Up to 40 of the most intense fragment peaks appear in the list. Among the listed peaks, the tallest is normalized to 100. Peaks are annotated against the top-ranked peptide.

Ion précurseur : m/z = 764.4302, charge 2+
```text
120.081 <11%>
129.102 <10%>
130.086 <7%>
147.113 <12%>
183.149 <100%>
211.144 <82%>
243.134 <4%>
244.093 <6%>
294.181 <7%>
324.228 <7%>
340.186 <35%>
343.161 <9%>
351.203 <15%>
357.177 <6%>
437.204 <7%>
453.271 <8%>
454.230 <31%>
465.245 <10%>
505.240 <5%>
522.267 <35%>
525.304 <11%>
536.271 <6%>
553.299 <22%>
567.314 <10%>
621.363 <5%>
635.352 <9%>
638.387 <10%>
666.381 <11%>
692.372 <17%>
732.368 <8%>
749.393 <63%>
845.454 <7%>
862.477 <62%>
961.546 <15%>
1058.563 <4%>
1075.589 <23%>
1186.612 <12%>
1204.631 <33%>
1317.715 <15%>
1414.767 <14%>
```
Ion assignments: {"120.081": "imm(F)", "129.102": "y1-18", "130.086": "y1-17", "147.113": "y1", "183.149": "a2", "211.144": "b2", "243.134": "IE internal", "244.093": "EN internal", "294.181": "y2", "324.228": "b3", "340.186": "PIE internal", "343.161": "ENV internal", "351.203": "y3", "357.177": "IEN internal", "453.271": "b4", "454.230": "PIEN internal", "465.245": "y4", "505.240": "y5-17", "522.267": "y5", "553.299": "PIENV internal", "567.314": "b5", "635.352": "y6", "638.387": "a6", "666.381": "b6", "692.372": "y7", "732.368": "y8-17", "749.393": "y8", "845.454": "y9-17", "862.477": "y9", "961.546": "y10", "1058.563": "y11-17", "1075.589": "y11", "1186.612": "y12-18", "1204.631": "y12", "1317.715": "y13", "1414.767": "y14"}
Candidate: IPIENVLGGIGNGFK
Reliability: very high
Alternative assignments: nothing close
Elemental formula: C70H114N18O20
Monoisotopic mass: 1526.8457 Da
Precursor mass error: +0.1 ppm
Bond coverage: 14 of 14
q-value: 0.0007
Precursor neutral mass: 1526.846 Da
Residues whose order the peaks leave open: none

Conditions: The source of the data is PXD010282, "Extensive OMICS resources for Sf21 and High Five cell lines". The study covers Spodoptera frugiperda and Trichoplusia ni. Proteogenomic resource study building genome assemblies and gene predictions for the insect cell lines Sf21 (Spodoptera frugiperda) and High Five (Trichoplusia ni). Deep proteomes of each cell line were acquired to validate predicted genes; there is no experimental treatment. Experimental condition: strain: Sf21; material: cells; extract: tryptic peptides, high pH reversed-phase prefractionated; method: MaxQuant Andromeda peak list, HCD FTMS. The enzyme used for digestion was trypsin. The peak lists were processed by MaxQuant, which moves fragments of known charge to their 1+ m/z.